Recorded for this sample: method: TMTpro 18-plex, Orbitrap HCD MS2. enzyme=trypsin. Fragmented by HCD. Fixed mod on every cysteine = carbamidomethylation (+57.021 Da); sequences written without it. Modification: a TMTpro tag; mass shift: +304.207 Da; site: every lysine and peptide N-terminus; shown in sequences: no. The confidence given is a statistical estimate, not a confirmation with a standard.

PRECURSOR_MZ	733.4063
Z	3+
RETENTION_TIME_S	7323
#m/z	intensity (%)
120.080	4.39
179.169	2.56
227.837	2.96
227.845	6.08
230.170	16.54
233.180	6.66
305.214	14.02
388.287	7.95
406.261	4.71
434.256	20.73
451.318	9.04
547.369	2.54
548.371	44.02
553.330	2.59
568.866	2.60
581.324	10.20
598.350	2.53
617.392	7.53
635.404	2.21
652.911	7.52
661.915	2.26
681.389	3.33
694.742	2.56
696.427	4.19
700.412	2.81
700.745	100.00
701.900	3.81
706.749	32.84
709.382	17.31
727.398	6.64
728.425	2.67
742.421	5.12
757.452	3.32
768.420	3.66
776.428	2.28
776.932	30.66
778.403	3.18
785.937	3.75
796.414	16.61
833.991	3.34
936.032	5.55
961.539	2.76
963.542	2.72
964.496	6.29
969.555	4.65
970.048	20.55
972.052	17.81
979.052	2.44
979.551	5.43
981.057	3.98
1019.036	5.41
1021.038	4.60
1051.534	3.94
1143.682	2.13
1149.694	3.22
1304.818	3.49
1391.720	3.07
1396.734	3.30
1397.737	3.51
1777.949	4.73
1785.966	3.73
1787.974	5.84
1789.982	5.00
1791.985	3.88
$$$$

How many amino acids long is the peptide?
It has 11 residues.

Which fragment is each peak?
immonium F = 120.080, whole tag = 305.214, a(1) = 406.261, b(1) = 434.256, y(1) = 451.318, y(2) = 548.371, a(2) = 553.330, y(5)-H3PO4++ = 568.866, b(2) = 581.324, y(3)-H3PO4 = 617.392, y(7)-H3PO4++ = 652.911, a(3) = 681.389, y(8)-H3PO4++ = 696.427, parent-H3PO4+++ = 700.745, y(7)++ = 701.900, b(3) = 709.382, parent-H2O+++ = 727.398, b(8)++ = 742.421, a(4) = 768.420, b(9)-H3PO4++ = 776.932, b(4)-H2O = 778.403, b(4) = 796.414, y(10)-H3PO4++ = 833.991, b(6) = 964.496, b(7) = 1051.534, y(7)-H3PO4 = 1304.818

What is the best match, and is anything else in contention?
EFQSPASKS(+79.97)PK (prob. 98%)

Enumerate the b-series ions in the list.
b1, b2, b3, b4, b6, b7 and b8.